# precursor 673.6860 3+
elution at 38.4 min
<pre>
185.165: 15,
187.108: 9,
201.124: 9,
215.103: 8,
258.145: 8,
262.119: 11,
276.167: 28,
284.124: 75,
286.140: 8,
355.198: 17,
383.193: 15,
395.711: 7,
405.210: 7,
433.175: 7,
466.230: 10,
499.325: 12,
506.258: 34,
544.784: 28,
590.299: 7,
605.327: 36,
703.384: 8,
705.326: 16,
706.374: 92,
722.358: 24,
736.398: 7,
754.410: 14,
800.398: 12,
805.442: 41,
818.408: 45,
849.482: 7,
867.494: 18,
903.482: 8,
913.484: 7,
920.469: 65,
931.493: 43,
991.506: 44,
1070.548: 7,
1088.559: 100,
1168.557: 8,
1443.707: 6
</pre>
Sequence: IDGM(+15.99)KGSLIPADVTVTETR [0.99]
Molecular formula: C85H147N23O31S; Theoretical neutral mass: 2018.0354 Da; Mass error: +0.4 ppm; Cleavages seen: 13 of 18; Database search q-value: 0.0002; From protein: AcrB/AcrD/AcrF family protein (CT2047, Q8KAV4); Measured neutral mass: 2018.036 Da
Ion assignments: 187.108 [int. DV-CO]; 201.124 [a2+]; 215.103 [int. DV]; 258.145 [a3+]; 276.167 [y2+]; 284.124 [int. PAD]; 286.140 [b3+]; 383.193 [int. PADV]; 405.210 [y3+]; 433.175 [b4+]; 506.258 [y4+]; 544.784 [y10++]; 605.327 [y5+]; 705.326 [b7+]; 706.374 [y6+]; 754.410 [b8-CH4SO+]; 800.398 [b8-H2O+]; 805.442 [y7+]; 818.408 [b8+]; 867.494 [b9-CH4SO+]; 913.484 [b9-H2O+]; 920.469 [y8+]; 931.493 [b9+]; 991.506 [y9+]; 1070.548 [y10-H2O+]; 1088.559 [y10+]

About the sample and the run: Material from Chlorobaculum tepidum TLS was analysed. Peptides were generated by digestion with trypsin. Acquired with HCD fragmentation.